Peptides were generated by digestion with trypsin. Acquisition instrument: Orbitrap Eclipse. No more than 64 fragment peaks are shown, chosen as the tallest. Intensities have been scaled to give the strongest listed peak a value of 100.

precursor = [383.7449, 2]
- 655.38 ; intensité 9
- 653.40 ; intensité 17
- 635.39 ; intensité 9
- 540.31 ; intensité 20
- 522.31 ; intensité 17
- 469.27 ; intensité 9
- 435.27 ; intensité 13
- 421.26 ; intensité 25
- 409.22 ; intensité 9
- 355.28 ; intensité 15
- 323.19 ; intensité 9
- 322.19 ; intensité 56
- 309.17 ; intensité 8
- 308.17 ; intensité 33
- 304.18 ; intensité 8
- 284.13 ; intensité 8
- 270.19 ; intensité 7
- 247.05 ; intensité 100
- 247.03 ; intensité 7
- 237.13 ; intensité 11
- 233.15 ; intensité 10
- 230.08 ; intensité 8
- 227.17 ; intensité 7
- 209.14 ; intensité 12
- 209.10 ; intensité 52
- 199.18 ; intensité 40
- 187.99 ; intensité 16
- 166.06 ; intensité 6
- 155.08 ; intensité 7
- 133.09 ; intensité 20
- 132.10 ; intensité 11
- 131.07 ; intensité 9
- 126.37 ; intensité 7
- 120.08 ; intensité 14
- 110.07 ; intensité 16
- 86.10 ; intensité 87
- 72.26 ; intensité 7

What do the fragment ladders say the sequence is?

The neutral mass is 765.475 Da for the 2+ precursor at m/z 383.7449.

y series from the C-terminal end, starting value H2O + H+ (19.018):
y1 132.10: +113.08 = L/I
y2 233.15: +101.05 = T
y4 469.27: +236.12 = possibly H + V (order not shown)
y5 540.31: +71.04 = A
y6 653.40: +113.09 = L/I
From the final y ion to the full peptide (MH+): 113.08 = L/I

From the N-terminus, the b series, with one proton (1.007) as its origin:
b2 227.17: +226.16 = perhaps L/I + L/I
b4 435.27: +208.10 = possibly A + H (order not shown)
b6 635.39: +200.12 = possibly L/I + S, or T + V (order not shown)
Delta mass, final b ion to full peptide (MH+ minus water): 113.08 = L/I

Given the precursor mass, the b ion at 435.27 and the y ion at 469.27 break bonds that are 137.05 apart: H
Given the precursor mass, the b ion at 435.27 and the y ion at 233.15 break bonds that are 99.07 apart: V

The match is LLAHVTL (calculated mass 765.475 Da). The steps do not tell L from I, so the letters chosen there are not shown by the ladders.

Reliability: 99%
Fragment matches: 86.10 [immonium L/I], 110.07 [immonium H], 132.10 [y1], 199.18 [a2], 227.17 [b2], 233.15 [y2], 308.17 [internal AHV], 322.19 [internal LAH], 409.22 [internal AHVT], 421.26 [internal LAHV], 435.27 [b4], 469.27 [y4], 522.31 [y5-H2O], 540.31 [y5], 635.39 [b6], 653.40 [y6]